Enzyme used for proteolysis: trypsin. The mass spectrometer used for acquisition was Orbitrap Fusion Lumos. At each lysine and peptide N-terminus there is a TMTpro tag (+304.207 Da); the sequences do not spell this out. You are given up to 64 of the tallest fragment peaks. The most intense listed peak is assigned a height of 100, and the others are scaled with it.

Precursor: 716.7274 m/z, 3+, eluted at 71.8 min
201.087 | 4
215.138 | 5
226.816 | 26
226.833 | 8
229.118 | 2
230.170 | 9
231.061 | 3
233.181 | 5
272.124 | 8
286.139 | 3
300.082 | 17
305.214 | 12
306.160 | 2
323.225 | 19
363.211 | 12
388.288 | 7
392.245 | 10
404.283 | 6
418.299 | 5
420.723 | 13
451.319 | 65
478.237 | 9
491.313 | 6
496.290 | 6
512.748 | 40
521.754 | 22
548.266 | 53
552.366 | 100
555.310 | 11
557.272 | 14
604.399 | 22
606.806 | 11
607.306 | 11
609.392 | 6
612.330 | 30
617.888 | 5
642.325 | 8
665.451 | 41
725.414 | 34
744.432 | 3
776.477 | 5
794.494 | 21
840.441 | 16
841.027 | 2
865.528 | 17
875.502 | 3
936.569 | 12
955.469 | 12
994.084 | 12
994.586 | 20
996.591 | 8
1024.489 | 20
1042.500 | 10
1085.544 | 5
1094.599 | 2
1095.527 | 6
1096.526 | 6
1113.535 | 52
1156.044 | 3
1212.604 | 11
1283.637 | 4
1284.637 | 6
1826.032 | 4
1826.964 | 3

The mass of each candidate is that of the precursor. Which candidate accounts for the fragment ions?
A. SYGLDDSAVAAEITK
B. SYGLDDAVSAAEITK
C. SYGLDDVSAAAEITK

Select A (SYGLDDSAVAAEITK). Ion types: b and y; matched: 16 for A, 14 for B and 14 for C.

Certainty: 99%
Assigned peaks: 201.087 int AE, 215.138 int IT, 229.118 int LD, 231.061 int DD, 272.124 int AAE, 286.139 int GLD, 305.214 tag ion, 392.245 b1, 451.319 y1, 552.366 y2, 555.310 b2, 612.330 b3, 665.451 y3, 725.414 b4, 776.477 y4-H2O, 794.494 y4, 840.441 b5, 865.528 y5, 936.569 y6, 955.469 b6, 1024.489 b7-H2O, 1042.500 b7, 1085.544 a8, 1095.527 b8-H2O, 1096.526 b8-H2O iso1, 1113.535 b8, 1212.604 b9, 1283.637 b10, 1284.637 b10 iso1